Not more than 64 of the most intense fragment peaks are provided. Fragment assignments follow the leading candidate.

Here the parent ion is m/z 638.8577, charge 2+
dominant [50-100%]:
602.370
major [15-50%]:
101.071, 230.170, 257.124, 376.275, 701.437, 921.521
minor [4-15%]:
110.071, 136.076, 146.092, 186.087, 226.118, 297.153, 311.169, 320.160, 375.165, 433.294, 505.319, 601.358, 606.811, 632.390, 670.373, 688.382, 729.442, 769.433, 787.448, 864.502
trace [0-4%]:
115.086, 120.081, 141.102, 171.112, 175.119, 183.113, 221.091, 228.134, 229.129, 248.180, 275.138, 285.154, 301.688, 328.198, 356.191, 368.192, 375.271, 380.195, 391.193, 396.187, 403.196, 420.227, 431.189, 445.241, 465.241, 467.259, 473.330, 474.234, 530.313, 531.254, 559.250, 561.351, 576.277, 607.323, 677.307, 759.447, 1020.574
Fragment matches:
* 376.275 = y1 +K[TMT6plex]
* 505.319 = y2 +E
* 602.370 = y3 +P
* 701.437 = y4 +V
* 864.502 = y5 +Y
* 921.521 = y6 +G
* 257.124 = b3 +AGQ
* 356.191 = b4 +V
* 576.277 = b6 +GY
* 396.187 = b5-NH3
* 559.250 = b6-NH3
* 101.071 = a2
* 229.129 = a3
* 328.198 = a4
* 186.087 = int GQ
* 221.091 = int GY
* 228.134 = int QV
* 285.154 = int GQV
* 320.160 = int VGY
* 136.076 = Imm-Y
* 230.170 = whole tag
Putative peptide: AGQVGYVPEK[TMT6plex]
Estimated probability: 0.99
Bonds covered: 7 of 9
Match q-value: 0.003

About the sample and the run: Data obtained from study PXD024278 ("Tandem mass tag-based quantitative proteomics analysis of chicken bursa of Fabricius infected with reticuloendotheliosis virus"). Taxonomy: Gallus gallus. Recorded for this sample: strain: specific-pathogen-free chicken; material: bursa of Fabricius; fraction: 5. Proteins were digested with trypsin. Acquired on Q Exactive Plus with HCD.